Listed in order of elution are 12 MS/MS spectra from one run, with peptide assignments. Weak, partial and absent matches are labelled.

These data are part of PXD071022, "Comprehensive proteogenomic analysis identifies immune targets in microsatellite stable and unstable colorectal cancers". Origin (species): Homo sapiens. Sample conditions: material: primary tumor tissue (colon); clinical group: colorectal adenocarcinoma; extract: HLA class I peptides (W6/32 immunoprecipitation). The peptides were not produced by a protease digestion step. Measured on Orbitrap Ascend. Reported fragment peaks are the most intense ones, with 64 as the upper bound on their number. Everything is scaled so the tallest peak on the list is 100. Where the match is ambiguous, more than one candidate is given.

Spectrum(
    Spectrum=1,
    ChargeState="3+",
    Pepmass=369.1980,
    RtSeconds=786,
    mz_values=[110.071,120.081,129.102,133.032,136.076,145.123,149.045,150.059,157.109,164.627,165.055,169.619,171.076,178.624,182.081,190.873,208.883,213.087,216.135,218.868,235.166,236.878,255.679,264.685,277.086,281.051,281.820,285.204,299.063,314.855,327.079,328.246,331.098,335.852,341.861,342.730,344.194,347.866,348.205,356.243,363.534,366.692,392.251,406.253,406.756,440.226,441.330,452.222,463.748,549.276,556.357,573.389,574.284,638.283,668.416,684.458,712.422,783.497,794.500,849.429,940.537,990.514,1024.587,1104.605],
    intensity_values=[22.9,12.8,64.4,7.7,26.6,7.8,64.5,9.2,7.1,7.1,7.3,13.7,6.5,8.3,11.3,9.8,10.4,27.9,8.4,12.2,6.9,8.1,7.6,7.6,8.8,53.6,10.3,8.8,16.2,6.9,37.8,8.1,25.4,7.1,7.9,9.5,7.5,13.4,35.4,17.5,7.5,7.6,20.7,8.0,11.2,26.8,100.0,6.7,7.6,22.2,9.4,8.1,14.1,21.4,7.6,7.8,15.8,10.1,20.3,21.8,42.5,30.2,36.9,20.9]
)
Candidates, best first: {"RKAREAVEM(+15.99)": 0.90}
Modifications: oxidation on M9
Precursor error: +1.1 ppm
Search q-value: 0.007
Taxon: Homo sapiens
Explained peaks:
  940.54 b_8+
  348.21 b_6-NH3++
  356.24 b_3+
  712.42 b_6+
  169.62 b_3-H2O++
  347.87 precursor-CH4SO+++
  285.20 b_2+
  277.09 y_2-H2O+
  178.62 b_3++
  328.25 a_3+
  406.25 b_7++

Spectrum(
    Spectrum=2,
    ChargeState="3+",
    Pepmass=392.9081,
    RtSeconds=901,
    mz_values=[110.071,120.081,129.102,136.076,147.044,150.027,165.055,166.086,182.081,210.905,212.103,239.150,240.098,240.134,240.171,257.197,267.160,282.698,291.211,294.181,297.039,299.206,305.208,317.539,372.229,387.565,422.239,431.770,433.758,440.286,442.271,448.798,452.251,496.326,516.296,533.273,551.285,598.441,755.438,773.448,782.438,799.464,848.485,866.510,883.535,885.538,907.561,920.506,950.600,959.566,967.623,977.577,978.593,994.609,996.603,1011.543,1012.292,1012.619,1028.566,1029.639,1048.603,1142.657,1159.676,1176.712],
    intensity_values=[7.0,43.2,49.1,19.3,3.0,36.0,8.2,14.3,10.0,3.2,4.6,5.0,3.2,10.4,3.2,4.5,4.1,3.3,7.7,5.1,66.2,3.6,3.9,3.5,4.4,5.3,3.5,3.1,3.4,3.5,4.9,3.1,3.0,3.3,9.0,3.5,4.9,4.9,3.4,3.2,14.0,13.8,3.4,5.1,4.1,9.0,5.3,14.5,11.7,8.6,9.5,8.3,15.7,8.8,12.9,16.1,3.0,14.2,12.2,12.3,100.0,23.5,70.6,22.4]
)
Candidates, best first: none found

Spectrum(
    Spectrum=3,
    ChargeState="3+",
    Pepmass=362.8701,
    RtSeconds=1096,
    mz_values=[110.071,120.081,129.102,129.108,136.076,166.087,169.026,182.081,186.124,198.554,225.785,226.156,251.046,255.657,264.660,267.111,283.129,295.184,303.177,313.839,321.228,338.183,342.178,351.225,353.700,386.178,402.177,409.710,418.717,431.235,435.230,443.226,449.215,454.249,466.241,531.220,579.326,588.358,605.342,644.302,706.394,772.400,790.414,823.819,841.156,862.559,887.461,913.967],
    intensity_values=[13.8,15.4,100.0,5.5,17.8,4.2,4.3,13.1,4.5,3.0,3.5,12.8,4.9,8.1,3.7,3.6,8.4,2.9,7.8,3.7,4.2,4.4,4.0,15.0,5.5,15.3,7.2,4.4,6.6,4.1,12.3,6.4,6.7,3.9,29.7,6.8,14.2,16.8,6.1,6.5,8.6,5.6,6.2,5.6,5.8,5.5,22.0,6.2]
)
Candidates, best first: {"PKHELTAKY": 0.95}
Modifications: none
Precursor error: +1.4 ppm
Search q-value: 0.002
Taxon: Homo sapiens
Explained peaks:
  136.08 immonium Y
  110.07 immonium H
  182.08 y_1+
  226.16 b_2+
  706.39 b_6+
  303.18 b_5++
  605.34 b_5+
  353.70 b_6++
  431.24 y_7++

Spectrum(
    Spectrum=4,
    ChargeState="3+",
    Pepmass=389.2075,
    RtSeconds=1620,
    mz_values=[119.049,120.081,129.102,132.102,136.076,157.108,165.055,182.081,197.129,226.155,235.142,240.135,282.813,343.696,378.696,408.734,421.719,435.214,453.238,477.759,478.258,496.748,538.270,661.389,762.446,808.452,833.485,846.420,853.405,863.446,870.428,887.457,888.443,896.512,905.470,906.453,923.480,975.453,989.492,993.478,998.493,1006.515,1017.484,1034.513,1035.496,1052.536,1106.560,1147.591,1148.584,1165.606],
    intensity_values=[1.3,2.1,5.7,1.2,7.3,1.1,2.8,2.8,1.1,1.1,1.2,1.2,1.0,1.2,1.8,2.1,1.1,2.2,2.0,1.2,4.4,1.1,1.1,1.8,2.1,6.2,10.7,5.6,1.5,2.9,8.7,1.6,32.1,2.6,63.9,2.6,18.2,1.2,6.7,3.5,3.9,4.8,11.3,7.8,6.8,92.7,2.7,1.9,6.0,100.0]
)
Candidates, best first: {"RRFSRSDEL": 0.90}
Modifications: none
Precursor error: +0.6 ppm
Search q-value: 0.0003
Explained peaks:
  1165.61 precursor+
  905.47 b_7+
  888.44 b_7-NH3+
  1017.48 b_8-NH3+
  1034.51 b_8+
  1006.52 a_8+
  120.08 immonium F
  453.24 b_7++
  887.46 b_7-H2O+
  853.41 y_7+
  132.10 y_1+
  343.70 b_5-NH3++
  496.75 y_8-NH3++
  157.11 b_2++

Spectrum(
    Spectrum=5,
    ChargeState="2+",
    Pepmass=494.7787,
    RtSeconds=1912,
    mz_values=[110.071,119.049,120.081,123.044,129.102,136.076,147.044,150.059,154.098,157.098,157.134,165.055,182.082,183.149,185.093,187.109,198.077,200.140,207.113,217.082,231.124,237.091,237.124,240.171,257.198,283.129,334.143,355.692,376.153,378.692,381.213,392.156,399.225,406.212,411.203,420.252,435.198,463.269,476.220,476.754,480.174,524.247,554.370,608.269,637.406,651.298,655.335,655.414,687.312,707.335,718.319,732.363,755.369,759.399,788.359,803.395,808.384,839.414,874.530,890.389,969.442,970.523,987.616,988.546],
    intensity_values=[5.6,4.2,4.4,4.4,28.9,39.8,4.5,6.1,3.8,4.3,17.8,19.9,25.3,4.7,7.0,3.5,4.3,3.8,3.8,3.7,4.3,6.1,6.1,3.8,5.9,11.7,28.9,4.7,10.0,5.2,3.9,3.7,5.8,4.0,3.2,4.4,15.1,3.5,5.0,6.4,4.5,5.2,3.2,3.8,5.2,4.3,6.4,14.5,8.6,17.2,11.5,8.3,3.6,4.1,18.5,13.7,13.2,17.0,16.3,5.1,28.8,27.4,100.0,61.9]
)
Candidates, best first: {"KKPLSTPSM": 0.90}
Modifications: none
Precursor error: +0.6 ppm
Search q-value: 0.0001
Taxon: Homo sapiens
Explained peaks:
  988.55 precursor+
  334.14 y_3+
  435.20 y_4+
  655.41 b_6+
  732.36 y_7+
  237.09 y_2+
  150.06 y_1+
  257.20 b_2+
  637.41 b_6-H2O+
  420.25 b_8++
  240.17 b_2-NH3+
  554.37 b_5+

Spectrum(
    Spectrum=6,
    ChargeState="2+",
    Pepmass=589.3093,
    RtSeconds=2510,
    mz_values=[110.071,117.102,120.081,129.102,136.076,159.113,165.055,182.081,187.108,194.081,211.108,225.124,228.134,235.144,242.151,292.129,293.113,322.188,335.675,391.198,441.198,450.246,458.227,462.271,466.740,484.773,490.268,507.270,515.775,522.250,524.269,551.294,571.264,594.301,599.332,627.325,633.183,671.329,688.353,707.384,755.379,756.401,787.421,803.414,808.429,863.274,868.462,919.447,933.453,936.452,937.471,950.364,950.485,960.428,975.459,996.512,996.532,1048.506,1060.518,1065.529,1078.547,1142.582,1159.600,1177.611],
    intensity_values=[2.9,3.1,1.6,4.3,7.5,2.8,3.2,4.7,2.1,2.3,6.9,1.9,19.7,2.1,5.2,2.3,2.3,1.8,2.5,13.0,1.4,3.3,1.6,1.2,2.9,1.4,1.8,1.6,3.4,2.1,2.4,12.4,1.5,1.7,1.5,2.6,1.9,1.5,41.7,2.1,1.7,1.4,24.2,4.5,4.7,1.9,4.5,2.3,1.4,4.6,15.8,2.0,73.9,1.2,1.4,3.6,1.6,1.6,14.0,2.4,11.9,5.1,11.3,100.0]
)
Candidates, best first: {"VQYVHTQRF": 0.99}
Modifications: none
Precursor error: +0.0 ppm
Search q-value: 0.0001
Taxon: Homo sapiens
Explained peaks:
  1177.61 precursor+
  950.49 y_7+
  688.35 y_5+
  787.42 y_6+
  228.13 b_2+
  391.20 b_3+
  551.29 y_4+
  1078.55 y_8+
  136.08 immonium Y
  211.11 b_2-NH3+
  450.25 y_3+
  466.74 y_7-H2O++
  110.07 immonium H
  627.33 b_5+
  335.68 y_5-H2O++
  292.13 internal QY
  322.19 y_2+
  490.27 b_4+
  120.08 immonium F
  671.33 y_5-NH3+
  599.33 a_5+
  933.45 y_7-NH3+
  462.27 a_4+
Apparently also in the isolation window: IQETLQRQY (2+, m/z 589.81): y_1+ 182.08, b_2+ 242.15, y_4+ 594.30, y_5+ 707.38, y_6+ 808.43, y_7+ 937.47, y_8+ 1065.53

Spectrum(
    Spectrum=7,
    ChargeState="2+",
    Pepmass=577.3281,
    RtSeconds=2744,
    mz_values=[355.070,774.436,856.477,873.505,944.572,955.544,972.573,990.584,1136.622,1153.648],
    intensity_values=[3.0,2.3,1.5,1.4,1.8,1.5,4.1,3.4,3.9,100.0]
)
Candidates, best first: {"RKRGFEVVY": 0.90}
Modifications: none
Precursor error: +1.1 ppm
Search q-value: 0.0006
Taxon: Homo sapiens
Explained peaks:
  1153.65 precursor+
  972.57 b_8+
  774.44 b_6+
  856.48 b_7-NH3+
  955.54 b_8-NH3+
  873.51 b_7+

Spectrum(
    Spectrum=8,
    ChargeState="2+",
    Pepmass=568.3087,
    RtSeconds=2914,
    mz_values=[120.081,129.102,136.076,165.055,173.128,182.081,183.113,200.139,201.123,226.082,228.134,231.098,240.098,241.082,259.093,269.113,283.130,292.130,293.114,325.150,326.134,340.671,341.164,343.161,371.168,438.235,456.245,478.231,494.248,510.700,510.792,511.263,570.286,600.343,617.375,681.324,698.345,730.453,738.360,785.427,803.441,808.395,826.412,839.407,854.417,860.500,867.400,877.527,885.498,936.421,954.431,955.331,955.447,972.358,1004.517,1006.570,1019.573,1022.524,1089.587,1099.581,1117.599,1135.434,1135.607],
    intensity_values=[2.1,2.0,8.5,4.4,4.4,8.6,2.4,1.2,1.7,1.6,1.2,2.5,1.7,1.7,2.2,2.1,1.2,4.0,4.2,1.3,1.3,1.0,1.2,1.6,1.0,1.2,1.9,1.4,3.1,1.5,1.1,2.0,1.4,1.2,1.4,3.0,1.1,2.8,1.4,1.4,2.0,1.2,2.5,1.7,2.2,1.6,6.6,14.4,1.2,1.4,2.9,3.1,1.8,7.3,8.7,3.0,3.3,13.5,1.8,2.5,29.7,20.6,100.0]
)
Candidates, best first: {"EEFLRKSNL": 0.90}
Modifications: none
Precursor error: -0.4 ppm
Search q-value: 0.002
Taxon: Homo sapiens
Explained peaks:
  1135.61 precursor+
  877.53 y_7+
  1004.52 b_8+
  494.25 b_8-NH3++
  1006.57 y_8+
  730.45 y_6+
  231.10 a_2+
  259.09 b_2+
  120.08 immonium F
  803.44 b_6+
  241.08 b_2-H2O+
  860.50 y_7-NH3+
  785.43 b_6-H2O+
  617.38 y_5+
  600.34 y_5-NH3+
  228.13 y_2-H2O+

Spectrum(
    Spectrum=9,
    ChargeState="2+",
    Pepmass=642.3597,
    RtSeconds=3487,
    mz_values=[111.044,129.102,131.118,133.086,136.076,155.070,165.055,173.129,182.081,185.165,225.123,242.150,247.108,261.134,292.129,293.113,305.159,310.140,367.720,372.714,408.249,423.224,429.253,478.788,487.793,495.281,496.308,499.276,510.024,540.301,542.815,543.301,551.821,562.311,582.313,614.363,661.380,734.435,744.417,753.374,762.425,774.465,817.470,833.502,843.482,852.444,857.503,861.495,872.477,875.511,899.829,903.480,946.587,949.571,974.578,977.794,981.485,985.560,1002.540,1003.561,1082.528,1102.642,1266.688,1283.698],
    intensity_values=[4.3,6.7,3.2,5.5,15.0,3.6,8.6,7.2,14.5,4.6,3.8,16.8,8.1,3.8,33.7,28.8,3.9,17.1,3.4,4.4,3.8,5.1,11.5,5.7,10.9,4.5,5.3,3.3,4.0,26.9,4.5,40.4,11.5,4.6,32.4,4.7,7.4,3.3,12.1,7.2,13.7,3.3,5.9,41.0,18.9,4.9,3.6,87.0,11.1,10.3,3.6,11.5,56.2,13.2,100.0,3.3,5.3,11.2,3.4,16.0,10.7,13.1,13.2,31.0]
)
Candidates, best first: {"RKYNVTVIQY": 0.99}
Modifications: none
Precursor error: +1.1 ppm
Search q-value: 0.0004
Taxon: Homo sapiens
Explained peaks:
  974.58 b_8+
  861.50 b_7+
  946.59 a_8+
  833.50 a_7+
  292.13 y_2-H2O+
  293.11 y_2-NH3+
  843.48 b_7-H2O+
  310.14 y_2+
  242.15 internal IQ
  136.08 immonium Y
  182.08 y_1+
  762.43 b_6+
  1102.64 b_9+
  744.42 b_6-H2O+
  551.82 b_9++
  487.79 b_8++
  661.38 b_5+
  478.79 b_8-H2O++
  423.22 y_3+
  562.31 b_4+
  542.82 b_9-H2O++
  372.71 b_6-H2O++
  734.44 a_6+

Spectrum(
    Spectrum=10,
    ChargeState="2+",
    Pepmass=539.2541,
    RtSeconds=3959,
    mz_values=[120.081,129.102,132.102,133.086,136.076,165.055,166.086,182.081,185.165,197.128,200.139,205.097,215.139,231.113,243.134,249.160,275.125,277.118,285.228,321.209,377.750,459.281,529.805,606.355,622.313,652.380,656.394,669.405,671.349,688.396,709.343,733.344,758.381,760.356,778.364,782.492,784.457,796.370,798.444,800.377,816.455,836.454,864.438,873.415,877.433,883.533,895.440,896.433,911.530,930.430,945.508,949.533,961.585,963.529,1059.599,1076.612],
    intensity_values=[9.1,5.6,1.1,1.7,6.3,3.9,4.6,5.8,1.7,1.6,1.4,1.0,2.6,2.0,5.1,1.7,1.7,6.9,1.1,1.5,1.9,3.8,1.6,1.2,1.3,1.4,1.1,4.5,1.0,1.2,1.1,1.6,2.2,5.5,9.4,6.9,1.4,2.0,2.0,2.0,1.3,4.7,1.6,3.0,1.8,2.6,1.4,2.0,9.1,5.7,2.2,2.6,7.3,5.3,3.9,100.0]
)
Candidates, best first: {"FGDSGRLYY": 0.90}
Modifications: none
Precursor error: +0.9 ppm
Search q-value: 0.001
Taxon: Homo sapiens
Explained peaks:
  120.08 immonium F
  136.08 immonium Y
  182.08 y_1+
  930.43 y_8+
  873.42 y_7+
  758.38 y_6+
  896.43 b_8+
  671.35 y_5+
  205.10 b_2+
Apparently also in the isolation window: HHFSLSSVY (2+, m/z 538.76): b_2+ 275.13, b_5+ 622.31, b_6+ 709.34, b_7+ 796.37, b_8+ 895.44

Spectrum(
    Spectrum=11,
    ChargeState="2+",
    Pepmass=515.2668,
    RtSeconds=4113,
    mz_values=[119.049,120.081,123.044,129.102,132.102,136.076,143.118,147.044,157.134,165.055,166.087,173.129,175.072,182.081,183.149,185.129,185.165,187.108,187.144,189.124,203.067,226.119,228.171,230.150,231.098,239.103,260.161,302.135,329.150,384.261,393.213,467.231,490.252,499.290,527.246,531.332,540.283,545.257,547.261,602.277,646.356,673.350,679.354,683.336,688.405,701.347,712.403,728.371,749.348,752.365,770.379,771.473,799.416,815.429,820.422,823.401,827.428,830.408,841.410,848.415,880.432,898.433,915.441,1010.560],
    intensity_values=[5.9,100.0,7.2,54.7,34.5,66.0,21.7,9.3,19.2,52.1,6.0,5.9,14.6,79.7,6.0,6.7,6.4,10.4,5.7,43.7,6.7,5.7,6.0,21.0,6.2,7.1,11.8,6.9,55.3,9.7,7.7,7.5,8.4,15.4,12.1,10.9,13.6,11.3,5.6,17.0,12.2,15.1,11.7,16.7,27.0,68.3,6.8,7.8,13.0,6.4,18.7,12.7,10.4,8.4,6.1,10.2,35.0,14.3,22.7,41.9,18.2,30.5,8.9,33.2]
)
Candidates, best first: {"TKYFTEAGL": 0.99}
Modifications: none
Precursor error: +1.2 ppm
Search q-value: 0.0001
Taxon: Homo sapiens
Explained peaks:
  120.08 immonium F
  136.08 immonium Y
  189.12 y_2+
  132.10 y_1+
  898.43 b_8+
  841.41 b_7+
  230.15 b_2+
  770.38 b_6+
  540.28 b_4+
  260.16 y_3+
  823.40 b_7-H2O+
  490.25 y_5+
  393.21 b_3+
  302.14 internal TEA
  752.37 b_6-H2O+
Apparently also in the isolation window: DSDKVGVFY (2+, m/z 515.25): y_1+ 182.08, b_2+ 203.07, y_2+ 329.15, b_5+ 545.26, b_6+ 602.28, b_7+ 701.35, y_6+ 712.40, y_7+ 827.43, b_8+ 848.42

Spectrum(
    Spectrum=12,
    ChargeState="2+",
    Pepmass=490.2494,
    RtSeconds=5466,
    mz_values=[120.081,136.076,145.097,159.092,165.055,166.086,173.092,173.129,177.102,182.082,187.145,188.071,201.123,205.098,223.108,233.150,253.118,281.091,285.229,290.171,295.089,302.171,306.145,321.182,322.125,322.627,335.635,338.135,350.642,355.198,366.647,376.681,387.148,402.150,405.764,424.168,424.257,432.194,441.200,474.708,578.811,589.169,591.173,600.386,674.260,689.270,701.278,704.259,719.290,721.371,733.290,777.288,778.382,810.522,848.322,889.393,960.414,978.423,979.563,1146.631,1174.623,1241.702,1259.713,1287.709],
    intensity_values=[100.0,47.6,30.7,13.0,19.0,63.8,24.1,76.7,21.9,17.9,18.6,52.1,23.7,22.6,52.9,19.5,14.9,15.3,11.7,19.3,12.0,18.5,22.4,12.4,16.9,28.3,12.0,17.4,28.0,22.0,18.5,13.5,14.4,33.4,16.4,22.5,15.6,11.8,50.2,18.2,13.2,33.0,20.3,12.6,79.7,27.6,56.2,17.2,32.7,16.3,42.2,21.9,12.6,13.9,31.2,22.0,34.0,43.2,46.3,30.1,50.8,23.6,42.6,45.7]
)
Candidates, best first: {"(-17.03)-QKALTTMGF": 0.90}
Modifications: cyclisation to pyroglutamate on the N-terminus
Precursor error: -0.2 ppm
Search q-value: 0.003
Taxon: Homo sapiens
Explained peaks:
  120.08 immonium F
  166.09 y_1+
  223.11 y_2+
  205.10 y_2-H2O+
  424.26 b_4+